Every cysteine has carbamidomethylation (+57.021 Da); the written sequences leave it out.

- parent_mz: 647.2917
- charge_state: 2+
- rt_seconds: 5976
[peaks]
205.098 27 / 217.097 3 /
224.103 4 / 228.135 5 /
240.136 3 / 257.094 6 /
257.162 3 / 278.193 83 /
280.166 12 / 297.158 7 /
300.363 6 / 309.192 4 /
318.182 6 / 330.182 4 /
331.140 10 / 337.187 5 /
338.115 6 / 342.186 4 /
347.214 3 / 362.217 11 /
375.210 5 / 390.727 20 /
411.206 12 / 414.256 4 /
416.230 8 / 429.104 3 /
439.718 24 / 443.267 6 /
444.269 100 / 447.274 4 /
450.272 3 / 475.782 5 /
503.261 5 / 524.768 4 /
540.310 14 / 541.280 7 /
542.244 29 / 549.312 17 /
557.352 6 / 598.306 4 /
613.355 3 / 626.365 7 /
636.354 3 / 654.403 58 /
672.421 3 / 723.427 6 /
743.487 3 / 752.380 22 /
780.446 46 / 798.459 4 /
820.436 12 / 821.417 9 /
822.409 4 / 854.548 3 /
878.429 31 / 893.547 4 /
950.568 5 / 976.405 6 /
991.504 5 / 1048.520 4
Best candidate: FGLGS[Phospho]PLPS[Phospho]PR[Label:13C(6)], very strong, 99%
Mods: phosphorylation on S5, phosphorylation on S9 and a heavy SILAC label on R11 | Calculated mass: 1292.5663 Da | Protein: Nuclear factor of activated T-cells, cytoplasmic 4 (NFATC4, Q14934) | Protein's organism: Homo sapiens | Order not fixed by the main ion series: F1-G2, G4-S5, P6-L7, P8-S9, P10-R11
Ion assignments:
- y2, 278.193
- y4, 542.244
- y6, 752.380
- y8, 976.405
- b2, 205.098
- b3, 318.182
- y3-H3PO4, 347.214
- y4-H3PO4, 444.269
- y5-H3PO4, 557.352
- y6-H3PO4, 654.403
- y7-H3PO4++, 411.206
- y8-H3PO4, 878.429
- y8-H3PO4++, 439.718
- y9-H3PO4, 991.504
- y10-H3PO4, 1048.520
- y10-H3PO4++, 524.768
- b6-H3PO4, 541.280
- parent-H3PO4++, 598.306
- internal-GLG, 228.135
- internal-LGS[Phospho], 338.115

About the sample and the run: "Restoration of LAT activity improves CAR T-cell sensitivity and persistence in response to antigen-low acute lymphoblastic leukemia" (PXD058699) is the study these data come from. Biological source: Homo sapiens. The sample: strain: Jurkat (CD22BBz CAR clone) co-incubated with NALM6; material: cells; time: 15 min co-incubation; extract: phosphopeptides (TiO2 and Fe-NTA enrichment); fraction: high pH fraction 6. The protein sample was treated with trypsin for digestion. Setup: Q Exactive HF-X, HCD.